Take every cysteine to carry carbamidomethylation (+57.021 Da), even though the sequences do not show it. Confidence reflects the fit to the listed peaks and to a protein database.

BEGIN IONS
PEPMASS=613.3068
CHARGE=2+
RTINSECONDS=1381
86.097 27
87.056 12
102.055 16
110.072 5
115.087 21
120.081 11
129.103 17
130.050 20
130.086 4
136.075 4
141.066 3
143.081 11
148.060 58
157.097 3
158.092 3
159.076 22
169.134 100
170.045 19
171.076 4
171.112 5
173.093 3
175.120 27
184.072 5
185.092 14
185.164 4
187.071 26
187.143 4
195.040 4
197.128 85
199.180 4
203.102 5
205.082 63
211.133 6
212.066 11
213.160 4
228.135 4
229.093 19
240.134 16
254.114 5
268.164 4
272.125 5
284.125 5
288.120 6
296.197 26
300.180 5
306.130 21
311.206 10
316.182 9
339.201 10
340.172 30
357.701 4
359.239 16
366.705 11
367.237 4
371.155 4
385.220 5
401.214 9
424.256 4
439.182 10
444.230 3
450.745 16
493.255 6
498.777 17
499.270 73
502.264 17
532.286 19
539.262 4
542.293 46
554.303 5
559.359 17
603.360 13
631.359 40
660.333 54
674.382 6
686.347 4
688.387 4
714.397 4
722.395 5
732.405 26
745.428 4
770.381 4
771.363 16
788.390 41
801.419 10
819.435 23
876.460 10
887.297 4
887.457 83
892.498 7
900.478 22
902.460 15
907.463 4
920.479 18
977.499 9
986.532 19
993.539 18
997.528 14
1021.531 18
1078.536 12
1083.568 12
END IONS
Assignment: RVEFVTSTTGE
Match confidence: 0.99
Alternatives: nothing close
Mods: none | Chemical formula: C52H84N14O20 | Explained intensity: 29% | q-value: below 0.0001 | From protein: OmpA domain protein (MXAN_6246, Q1CYZ8) | Taxon: Myxococcus xanthus | Observed mass: 1224.599 Da | Stretches of unproven order: R1-E3
Peak annotations:
| m/z | ion |
|---|---|
| 148.06 | y1+ |
| 205.08 | y2+ |
| 306.13 | y3+ |
| 385.22 | b3+ |
| 532.29 | b4+ |
| 631.36 | b5+ |
| 316.18 | b5++ |
| 732.41 | b6+ |
| 366.71 | b6++ |
| 819.44 | b7+ |
| 920.48 | b8+ |
| 1021.53 | b9+ |
| 130.05 | y1-H2O+ |
| 187.07 | y2-H2O+ |
| 288.12 | y3-H2O+ |
| 714.40 | b6-H2O+ |
| 357.70 | b6-H2O++ |
| 801.42 | b7-H2O+ |
| 401.21 | b7-H2O++ |
| 502.26 | b9-H2O++ |
| 603.36 | a5+ |
| 993.54 | a9+ |
| 102.06 | immonium E |
| 120.08 | immonium F |
Probable second peptide in the scan: AAPVVQGEDLAR/2 at m/z 613.33, with b2+ 143.08, y1+ 175.12, b3+ 240.13, b4+ 339.20, y3+ 359.24, y6+ 660.33, y7+ 788.39, y8+ 887.46, y9+ 986.53

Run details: This one is from Myxococcus xanthus DK 1622. Sample details: strain: DK1622 derivative. The peptides come from proteins digested with trypsin. The measurements were made on Q Exactive.